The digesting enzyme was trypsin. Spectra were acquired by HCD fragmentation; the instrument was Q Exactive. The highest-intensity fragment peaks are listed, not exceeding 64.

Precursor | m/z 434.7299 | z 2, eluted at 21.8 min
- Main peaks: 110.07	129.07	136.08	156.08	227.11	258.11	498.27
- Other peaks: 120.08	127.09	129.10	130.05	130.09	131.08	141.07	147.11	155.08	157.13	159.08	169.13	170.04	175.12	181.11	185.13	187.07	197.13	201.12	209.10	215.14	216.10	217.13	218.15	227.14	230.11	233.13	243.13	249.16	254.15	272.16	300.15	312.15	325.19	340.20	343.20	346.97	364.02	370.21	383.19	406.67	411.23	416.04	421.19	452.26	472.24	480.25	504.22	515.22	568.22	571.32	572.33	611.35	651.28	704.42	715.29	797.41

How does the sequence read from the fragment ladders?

The precursor is at m/z 434.7299, its charge is 2+, and its neutral mass is 867.445 Da.

y fragments, read from the C-terminus, starting with one water and one proton (19.018):
y1 156.08: +137.06 = H
y2 227.11: +71.03 = A
y3 340.20: +113.09 = L/I
y4 411.23: +71.03 = A
y5 498.27: +87.04 = S
y6 611.35: +113.08 = L/I
y? 797.41: +186.06 = a gap (could be W, or A + D, or E + G, in either order)
Whole peptide (MH+) minus the last y ion: 71.04 = A

Here is the b series, read from the N-terminus and starting from a proton (1.007):
b? 129.07: +128.06 = a gap (could be Q, or A + G, in either order)
b? 258.11: +129.04 = E

Across the two ladders, b 129.07 to the complement of y 797.41: 57.02 = G

The peptide AGEISALAH is the match, with a theoretical mass of 867.445 Da. These steps cannot tell L from I.

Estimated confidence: 99%
Peaks accounted for: 110.07 imm(H), 129.07 b2, 131.08 internal SA-CO, 141.07 internal SA-H2O, 156.08 y1, 157.13 internal AL-CO, 159.08 internal SA, 185.13 internal AL, 187.07 internal GE, 201.12 internal IS, 209.10 y2-H2O, 215.14 internal EI-CO, 227.11 y2, 230.11 a3, 243.13 internal EI, 254.15 internal ISA-H2O, 258.11 b3, 272.16 internal ISA, 300.15 internal GEI, 340.20 y3, 343.20 internal SALA, 411.23 y4, 480.25 y5-H2O, 498.27 y5, 611.35 y6, 797.41 y8